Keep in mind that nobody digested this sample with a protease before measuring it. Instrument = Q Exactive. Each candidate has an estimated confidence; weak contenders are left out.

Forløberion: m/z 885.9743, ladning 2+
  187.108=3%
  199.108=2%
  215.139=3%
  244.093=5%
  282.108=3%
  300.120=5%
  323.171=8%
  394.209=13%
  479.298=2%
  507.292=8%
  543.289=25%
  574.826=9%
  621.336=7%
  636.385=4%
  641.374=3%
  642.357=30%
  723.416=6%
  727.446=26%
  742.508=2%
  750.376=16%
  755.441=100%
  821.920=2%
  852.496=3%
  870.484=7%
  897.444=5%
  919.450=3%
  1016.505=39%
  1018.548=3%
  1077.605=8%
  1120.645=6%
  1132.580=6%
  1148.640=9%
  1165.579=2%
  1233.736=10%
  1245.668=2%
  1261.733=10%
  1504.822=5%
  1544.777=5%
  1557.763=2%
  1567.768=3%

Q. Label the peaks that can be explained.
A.
| m/z | ion |
|---|---|
| 755.441 | b7 |
| 1016.505 | y9 |
| 642.357 | b6 |
| 727.446 | a7 |
| 543.289 | b5 |
| 394.209 | int. PPQA |
| 1233.736 | a12 |
| 1261.733 | b12 |
| 1148.640 | b11 |
| 574.826 | b11++ |
| 323.171 | int. PPQ |
| 507.292 | int. PPQAI |
| 1077.605 | b10 |
| 621.336 | int. PPQAIN |
| 1120.645 | a11 |
| 244.093 | int. NE |
| 1504.822 | b14 |
| 852.496 | b8 |
| 919.450 | y8 |
| 215.139 | int. IT |

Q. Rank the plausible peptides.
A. {"GRITDVIPPQAINEFT": "99%"}

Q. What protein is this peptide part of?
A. Antithrombin-III (SERPINC1, P41361, Bos taurus), residues 229 to 244.

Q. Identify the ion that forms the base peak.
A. m/z 755.441 corresponds to b7, i.e. the first 7 residues (GRITDVI), charge 1+.